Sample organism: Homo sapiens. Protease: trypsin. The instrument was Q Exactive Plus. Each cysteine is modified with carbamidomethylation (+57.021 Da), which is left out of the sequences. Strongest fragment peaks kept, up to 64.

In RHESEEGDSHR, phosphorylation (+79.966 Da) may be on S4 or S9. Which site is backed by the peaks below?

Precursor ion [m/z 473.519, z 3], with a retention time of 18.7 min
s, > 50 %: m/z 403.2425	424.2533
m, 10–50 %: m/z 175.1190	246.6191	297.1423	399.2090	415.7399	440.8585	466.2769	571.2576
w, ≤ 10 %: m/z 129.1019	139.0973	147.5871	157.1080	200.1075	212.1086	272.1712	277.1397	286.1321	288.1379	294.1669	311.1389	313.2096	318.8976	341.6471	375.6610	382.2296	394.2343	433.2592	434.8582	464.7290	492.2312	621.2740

The modification resides on S4; written in full, RHES[Phospho]EEGDSHR. Checked against y3²⁺ at 200.1075, y3 at 399.2090 and y5 at 571.2576: S4 fits, no fit for S9.

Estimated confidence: confident, 99%
Peaks accounted for: [(571.2576, "y5"), (440.8585, "prec-H3PO4³⁺"), (399.2090, "y3"), (175.1190, "y1"), (246.6191, "b4-H3PO4²⁺"), (311.1389, "b5-H3PO4²⁺"), (294.1669, "b2"), (621.2740, "b5-H3PO4"), (375.6610, "b6-H3PO4²⁺"), (341.6471, "y6-H2O²⁺"), (200.1075, "y3²⁺"), (492.2312, "b4-H3PO4"), (157.1080, "y1-H2O"), (286.1321, "y5²⁺"), (277.1397, "b2-NH3"), (147.5871, "b2²⁺"), (212.1086, "b3²⁺")]